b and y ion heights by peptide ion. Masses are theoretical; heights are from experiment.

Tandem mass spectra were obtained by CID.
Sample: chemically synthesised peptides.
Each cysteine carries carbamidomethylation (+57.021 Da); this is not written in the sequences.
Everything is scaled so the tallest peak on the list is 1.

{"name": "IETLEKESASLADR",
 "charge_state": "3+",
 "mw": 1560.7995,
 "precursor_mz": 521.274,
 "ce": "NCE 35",
 "peak_mz": [175.119, 237.637, 243.134, 281.153, 290.146, 344.182, 361.183, 422.227, 465.743, 474.267, 488.757, 501.261, 544.777, 553.278, 561.299, 586.308, 601.319, 609.820, 632.336, 636.838, 660.344, 694.351, 719.368, 724.865, 843.446, 1001.515, 1088.547],
 "h": [0.020, 0.010, 0.140, 0.030, 0.030, 0.020, 0.230, 0.030, 0.020, 0.100, 0.030, 0.060, 0.040, 0.070, 0.160, 0.030, 0.080, 0.090, 0.030, 0.020, 1.000, 0.020, 0.020, 0.110, 0.010, 0.020, 0.010],
 "label": ["y1", "y4^2", "b2", "y5^2", "y2", "b3", "y3", "b7^2", "b8^2", "y4", "y9^2", "b9^2", "b10^2", "y10^2", "y5", "b5", "b11^2", "y11^2", "y6", "b12^2", "y12^2", "b13^2", "y7", "y13^2", "b7", "b9", "b10"]}

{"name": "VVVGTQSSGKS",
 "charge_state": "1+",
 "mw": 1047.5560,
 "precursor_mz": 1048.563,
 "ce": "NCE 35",
 "peak_mz": [298.213, 355.234, 378.198, 456.282, 465.230, 584.340, 593.289, 671.372, 694.337, 751.358, 758.404, 815.426, 850.427, 943.521, 949.495],
 "h": [0.010, 0.020, 0.030, 0.060, 0.240, 0.250, 0.120, 0.180, 0.170, 0.900, 0.150, 0.280, 1.000, 0.830, 0.040],
 "label": ["b3", "b4", "y4", "b5", "y5", "b6", "y6", "b7", "y7", "y8", "b8", "b9", "y9", "b10", "y10"]}

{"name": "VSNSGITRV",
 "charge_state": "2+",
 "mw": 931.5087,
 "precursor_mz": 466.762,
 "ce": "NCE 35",
 "peak_mz": [187.108, 274.187, 301.151, 316.690, 373.711, 375.235, 388.183, 408.222, 417.227, 445.204, 488.319, 545.341, 558.288, 632.373, 659.336, 746.416, 815.437, 833.448],
 "h": [0.293, 0.227, 0.067, 0.027, 0.413, 0.800, 0.427, 0.613, 0.173, 0.133, 0.347, 1.000, 0.200, 0.507, 0.040, 0.813, 0.133, 0.267],
 "label": ["b2", "y2", "b3", "y6^2", "y7^2", "y3", "b4", "b8^2", "y8^2", "b5", "y4", "y5", "b6", "y6", "b7", "y7", "b8", "y8"]}

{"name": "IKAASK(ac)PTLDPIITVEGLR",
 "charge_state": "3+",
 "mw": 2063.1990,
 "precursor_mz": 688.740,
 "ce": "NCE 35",
 "peak_mz": [242.186, 288.203, 337.695, 345.224, 369.729, 384.261, 394.237, 420.253, 450.779, 471.293, 474.267, 476.795, 499.306, 534.308, 556.819, 573.336, 582.835, 613.361, 639.377, 641.398, 663.885, 674.383, 712.411, 738.451, 746.443, 787.467, 795.977, 797.464, 839.499, 840.980, 860.498, 889.009, 900.551, 912.017, 945.551, 952.583, 976.065, 997.604, 1067.609, 1112.631, 1164.662, 1225.715, 1277.746, 1390.830],
 "h": [0.030, 0.020, 0.010, 0.190, 0.010, 0.030, 0.060, 0.020, 0.010, 0.030, 0.450, 0.060, 1.000, 0.470, 0.150, 0.380, 0.090, 0.030, 0.420, 0.440, 0.010, 0.890, 0.330, 0.010, 0.140, 0.910, 0.140, 0.040, 0.050, 0.040, 0.190, 0.030, 0.120, 0.110, 0.040, 0.170, 0.020, 0.520, 0.700, 0.140, 0.010, 0.010, 0.040, 0.010],
 "label": ["b2", "y2", "y6^2", "y3", "b7^2", "b4", "y7^2", "b8^2", "y8^2", "b5", "y4", "b9^2", "y9^2", "b10^2", "y10^2", "y5", "b11^2", "y11^2", "b12^2", "b6", "y12^2", "y6", "y13^2", "b7", "b14^2", "y7", "b15^2", "y14^2", "b8", "y15^2", "b16^2", "b17^2", "y8", "y17^2", "b18^2", "b9", "y18^2", "y9", "b10", "y10", "b11", "y11", "b12", "b13"]}

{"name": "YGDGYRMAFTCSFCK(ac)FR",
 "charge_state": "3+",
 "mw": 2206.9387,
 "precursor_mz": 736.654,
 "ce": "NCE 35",
 "peak_mz": [221.092, 246.650, 322.187, 326.665, 336.119, 356.656, 393.140, 400.200, 422.176, 443.716, 457.695, 492.293, 523.731, 531.229, 556.204, 574.255, 581.753, 647.789, 652.324, 661.768, 683.308, 705.284, 712.305, 748.828, 778.818, 799.392, 826.878, 843.345, 858.834, 886.424, 908.410, 914.383, 936.921, 943.887, 994.434, 1017.421, 1022.945, 1046.455, 1061.451, 1147.502, 1162.499, 1294.571, 1322.529, 1409.561, 1556.630],
 "h": [0.010, 0.030, 0.130, 0.060, 0.090, 0.030, 0.040, 0.110, 0.030, 0.150, 0.040, 0.350, 0.290, 0.150, 0.060, 0.350, 0.240, 0.420, 1.000, 0.280, 0.110, 0.420, 0.220, 0.050, 0.120, 0.530, 0.130, 0.120, 0.150, 0.700, 0.100, 0.290, 0.310, 0.230, 0.270, 0.380, 0.160, 0.370, 0.420, 0.160, 0.180, 0.030, 0.050, 0.040, 0.050],
 "label": ["b2", "y3^2", "y2", "y4^2", "b3", "b6^2", "b4", "y5^2", "b7^2", "y6^2", "b8^2", "y3", "y7^2", "b9^2", "b5", "y8^2", "b10^2", "y9^2", "y4", "b11^2", "y10^2", "b12^2", "b6", "y11^2", "b13^2", "y5", "y12^2", "b7", "b14^2", "y6", "y13^2", "b8", "y14^2", "b15^2", "y15^2", "b16^2", "y16^2", "y7", "b9", "y8", "b10", "y9", "b11", "b12", "b13"]}

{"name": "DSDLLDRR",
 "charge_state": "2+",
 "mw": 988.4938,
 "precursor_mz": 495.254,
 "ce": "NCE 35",
 "peak_mz": [175.119, 203.066, 318.093, 331.220, 336.711, 394.225, 431.177, 437.741, 446.247, 544.261, 659.288, 815.389],
 "h": [0.120, 0.010, 0.130, 0.670, 0.590, 0.050, 0.120, 1.000, 0.020, 0.140, 0.240, 0.040],
 "label": ["y1", "b2", "b3", "y2", "y5^2", "y6^2", "b4", "y7^2", "y3", "b5", "b6", "b7"]}

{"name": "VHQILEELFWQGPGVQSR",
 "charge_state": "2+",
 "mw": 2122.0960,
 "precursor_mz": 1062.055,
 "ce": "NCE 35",
 "peak_mz": [365.193, 390.210, 478.277, 489.278, 546.299, 555.303, 591.361, 637.836, 643.352, 700.374, 702.357, 720.404, 789.409, 817.920, 828.432, 849.446, 867.454, 879.962, 931.483, 943.992, 962.531, 974.999, 1012.521, 1014.512, 1109.599, 1161.580, 1274.664, 1295.678, 1403.707, 1423.737, 1480.758, 1532.749, 1634.833, 1645.833, 1733.901, 1758.917, 1861.960, 1886.976, 1948.992],
 "h": [0.050, 0.100, 0.060, 0.040, 0.040, 0.010, 0.070, 0.020, 0.390, 1.000, 0.050, 0.110, 0.020, 0.030, 0.410, 0.190, 0.020, 0.010, 0.060, 0.050, 0.460, 0.020, 0.020, 0.580, 0.570, 0.440, 0.160, 0.330, 0.130, 0.510, 0.180, 0.100, 0.020, 0.090, 0.090, 0.050, 0.040, 0.030, 0.010],
 "label": ["b3", "y3", "b4", "y4", "y5", "b9^2", "b5", "y11^2", "y6", "y7", "y12^2", "b6", "b13^2", "b14^2", "y8", "b7", "b15^2", "y15^2", "b16^2", "y16^2", "b8", "b17^2", "y17^2", "y9", "b9", "y10", "y11", "b10", "y12", "b11", "b12", "y13", "b14", "y14", "b15", "y15", "b16", "y16", "b17"]}

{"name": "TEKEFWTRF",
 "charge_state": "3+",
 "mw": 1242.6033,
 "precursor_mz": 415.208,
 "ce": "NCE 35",
 "peak_mz": [166.086, 212.121, 231.098, 244.621, 305.161, 318.155, 322.187, 359.193, 378.695, 423.235, 443.216, 461.719, 488.235, 507.264, 539.769, 571.785, 609.314, 635.304, 756.383, 885.425],
 "h": [0.316, 0.031, 0.275, 0.041, 0.204, 0.173, 0.102, 0.133, 0.184, 1.000, 0.020, 0.031, 0.071, 0.827, 0.449, 0.847, 0.347, 0.153, 0.031, 0.041],
 "label": ["y1", "y3^2", "b2", "b4^2", "y4^2", "b5^2", "y2", "b3", "y5^2", "y3", "y6^2", "b7^2", "b4", "y7^2", "b8^2", "y8^2", "y4", "b5", "y5", "y6"]}

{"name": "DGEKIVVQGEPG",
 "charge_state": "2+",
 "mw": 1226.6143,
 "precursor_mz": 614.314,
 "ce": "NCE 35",
 "peak_mz": [173.056, 302.098, 359.156, 371.211, 430.193, 435.240, 463.769, 487.215, 528.290, 543.277, 556.801, 576.798, 586.283, 642.346, 685.352, 741.414, 798.436, 869.473, 926.531, 1055.573],
 "h": [0.050, 0.010, 0.050, 0.010, 0.560, 0.020, 0.020, 0.110, 0.110, 0.070, 0.070, 0.220, 0.210, 0.140, 0.040, 0.210, 0.040, 0.130, 0.020, 1.000],
 "label": ["b2", "b3", "y4", "b7^2", "b4", "b8^2", "y9^2", "y5", "y10^2", "b5", "y11^2", "b11^2", "y6", "b6", "y7", "b7", "y8", "b8", "y9", "y10"]}

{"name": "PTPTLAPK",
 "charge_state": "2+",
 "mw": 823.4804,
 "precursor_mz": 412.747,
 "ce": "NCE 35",
 "peak_mz": [199.108, 244.166, 313.697, 364.221, 581.329, 626.387, 727.435],
 "h": [0.280, 0.020, 0.130, 0.010, 0.010, 1.000, 0.040],
 "label": ["b2", "y2", "y6^2", "y7^2", "b6", "y6", "y7"]}

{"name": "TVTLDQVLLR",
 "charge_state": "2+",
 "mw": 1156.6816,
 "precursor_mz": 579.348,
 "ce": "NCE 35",
 "peak_mz": [175.119, 201.123, 288.203, 302.171, 401.287, 415.255, 428.766, 479.290, 500.355, 528.824, 530.282, 628.414, 658.341, 743.441, 757.409, 856.525, 870.493, 957.573, 983.577],
 "h": [0.077, 0.205, 0.256, 0.090, 0.179, 0.051, 0.013, 0.513, 0.141, 0.051, 0.090, 0.115, 0.038, 0.397, 0.077, 0.167, 0.103, 1.000, 0.090],
 "label": ["y1", "b2", "y2", "b3", "y3", "b4", "y7^2", "y8^2", "y4", "y9^2", "b5", "y5", "b6", "y6", "b7", "y7", "b8", "y8", "b9"]}

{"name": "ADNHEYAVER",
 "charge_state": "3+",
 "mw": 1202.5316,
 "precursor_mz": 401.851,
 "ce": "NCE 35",
 "peak_mz": [175.119, 187.071, 202.119, 219.590, 237.637, 284.112, 301.114, 304.162, 319.169, 365.643, 383.690, 403.230, 438.173, 450.696, 452.220, 474.267, 509.241, 515.217, 567.216, 637.330, 730.279, 766.373, 801.316],
 "h": [0.420, 0.170, 0.220, 0.020, 0.170, 0.050, 0.070, 0.740, 0.090, 0.240, 0.550, 0.020, 0.130, 0.200, 0.110, 0.670, 1.000, 0.090, 0.600, 0.080, 0.190, 0.020, 0.230],
 "label": ["y1", "b2", "y3^2", "b4^2", "y4^2", "b5^2", "b3", "y2", "y5^2", "b6^2", "y6^2", "y3", "b4", "b8^2", "y7^2", "y4", "y8^2", "b9^2", "b5", "y5", "b6", "y6", "b7"]}